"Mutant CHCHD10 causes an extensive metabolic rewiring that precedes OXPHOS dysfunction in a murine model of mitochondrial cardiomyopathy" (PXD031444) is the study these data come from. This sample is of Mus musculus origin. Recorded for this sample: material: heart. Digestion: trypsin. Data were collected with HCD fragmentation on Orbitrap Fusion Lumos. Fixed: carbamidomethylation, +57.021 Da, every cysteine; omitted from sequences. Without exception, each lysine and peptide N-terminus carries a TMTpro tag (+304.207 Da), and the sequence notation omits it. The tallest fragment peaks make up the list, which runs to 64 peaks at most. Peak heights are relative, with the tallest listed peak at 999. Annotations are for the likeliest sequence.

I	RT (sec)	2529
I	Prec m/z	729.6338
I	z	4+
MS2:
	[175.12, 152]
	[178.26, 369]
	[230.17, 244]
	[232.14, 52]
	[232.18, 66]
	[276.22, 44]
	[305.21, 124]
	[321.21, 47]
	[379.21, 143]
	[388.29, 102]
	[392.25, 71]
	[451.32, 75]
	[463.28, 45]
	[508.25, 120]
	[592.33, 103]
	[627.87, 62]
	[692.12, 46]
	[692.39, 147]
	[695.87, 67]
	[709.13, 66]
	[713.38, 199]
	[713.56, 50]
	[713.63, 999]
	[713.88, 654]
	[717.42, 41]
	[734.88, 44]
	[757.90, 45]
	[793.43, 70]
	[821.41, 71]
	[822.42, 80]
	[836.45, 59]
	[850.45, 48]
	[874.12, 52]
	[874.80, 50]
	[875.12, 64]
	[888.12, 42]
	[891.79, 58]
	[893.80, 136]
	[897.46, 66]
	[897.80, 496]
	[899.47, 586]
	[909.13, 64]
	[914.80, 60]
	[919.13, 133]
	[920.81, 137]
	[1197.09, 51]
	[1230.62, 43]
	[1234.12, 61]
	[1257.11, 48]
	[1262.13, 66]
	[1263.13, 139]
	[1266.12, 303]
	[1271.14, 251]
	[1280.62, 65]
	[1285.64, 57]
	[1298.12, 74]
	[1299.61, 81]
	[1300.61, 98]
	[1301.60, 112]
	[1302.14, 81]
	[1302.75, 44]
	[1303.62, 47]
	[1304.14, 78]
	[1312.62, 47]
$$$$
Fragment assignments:
y1: 175.12
y2: 232.14
y3: 379.21
y4: 508.25
b1: 392.25
b2: 463.28
b3: 592.33
b5: 822.42
b6++: 627.87
b7++: 692.39
b8++: 757.90
b9++: 793.43
b10++: 850.45
p-CH4SO++++: 713.63
intact tag: 305.21
p-CH4SO++++ isotope: 713.88
Top candidate: SAETEKEMANM[+15.9949]KEEFGR
Match probability: 90%
Formula: C105[13C]21H206N26[15N]6O41S2
Precursor mass error: +2.6 ppm
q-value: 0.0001
Organism: Mus musculus
Order not shown by the fragments: T4-E5, M11-E13